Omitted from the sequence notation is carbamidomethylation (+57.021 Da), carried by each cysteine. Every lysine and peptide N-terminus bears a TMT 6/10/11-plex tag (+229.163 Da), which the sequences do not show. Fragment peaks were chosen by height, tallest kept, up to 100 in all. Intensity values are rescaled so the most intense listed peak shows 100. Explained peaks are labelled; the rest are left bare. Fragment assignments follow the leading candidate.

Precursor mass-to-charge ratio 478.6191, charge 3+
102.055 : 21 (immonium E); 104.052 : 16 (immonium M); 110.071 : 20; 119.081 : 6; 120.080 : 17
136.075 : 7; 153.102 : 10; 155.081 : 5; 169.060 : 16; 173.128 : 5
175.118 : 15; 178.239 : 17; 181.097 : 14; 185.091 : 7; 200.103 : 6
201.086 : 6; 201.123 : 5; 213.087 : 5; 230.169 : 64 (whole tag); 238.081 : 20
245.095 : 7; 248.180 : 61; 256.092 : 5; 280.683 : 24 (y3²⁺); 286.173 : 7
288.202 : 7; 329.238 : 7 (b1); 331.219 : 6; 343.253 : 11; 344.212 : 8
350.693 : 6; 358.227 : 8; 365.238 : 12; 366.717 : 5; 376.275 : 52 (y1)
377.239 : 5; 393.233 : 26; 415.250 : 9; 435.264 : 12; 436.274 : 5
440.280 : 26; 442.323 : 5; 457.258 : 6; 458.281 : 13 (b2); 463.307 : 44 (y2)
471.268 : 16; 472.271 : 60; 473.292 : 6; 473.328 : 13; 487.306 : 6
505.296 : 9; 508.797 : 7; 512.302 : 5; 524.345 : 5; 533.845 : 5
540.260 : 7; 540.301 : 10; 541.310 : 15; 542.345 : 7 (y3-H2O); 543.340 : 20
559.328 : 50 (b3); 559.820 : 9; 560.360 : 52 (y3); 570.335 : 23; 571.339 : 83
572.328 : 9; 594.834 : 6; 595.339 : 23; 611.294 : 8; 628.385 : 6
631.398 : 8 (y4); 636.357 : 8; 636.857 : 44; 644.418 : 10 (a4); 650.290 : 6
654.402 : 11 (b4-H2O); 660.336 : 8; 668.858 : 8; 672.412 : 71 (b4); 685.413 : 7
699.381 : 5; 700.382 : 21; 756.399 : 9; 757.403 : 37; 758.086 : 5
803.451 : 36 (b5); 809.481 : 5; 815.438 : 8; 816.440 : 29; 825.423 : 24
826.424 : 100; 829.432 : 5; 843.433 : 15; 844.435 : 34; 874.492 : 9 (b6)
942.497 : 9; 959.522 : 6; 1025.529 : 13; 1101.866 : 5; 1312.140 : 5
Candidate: VETLMAPSK, 99%
Modifications: only the fixed ones | Molecular formula: C58[13C]8H114N12[15N]2O18S | Calculated mass: 1432.8365 Da | Backbone bonds with an ion: 8 of 8 | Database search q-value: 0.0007 | From protein: Ribosome receptor lysine/proline rich domain-containing protein (KTN1, A0ABI7YP03) | Organism: Felis catus | Precursor neutral mass: 1432.835 Da | Order taken from the database: none

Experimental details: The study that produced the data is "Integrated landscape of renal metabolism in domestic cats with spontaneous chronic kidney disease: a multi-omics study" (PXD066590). The sample derives from Felis catus. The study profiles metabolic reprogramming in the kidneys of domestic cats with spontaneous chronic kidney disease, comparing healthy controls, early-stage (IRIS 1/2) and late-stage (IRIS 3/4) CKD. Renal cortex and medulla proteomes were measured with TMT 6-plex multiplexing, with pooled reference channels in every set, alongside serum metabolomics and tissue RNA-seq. The sample: material: kidney cortex. Proteins were digested with trypsin. Acquisition instrument: Orbitrap Fusion Lumos.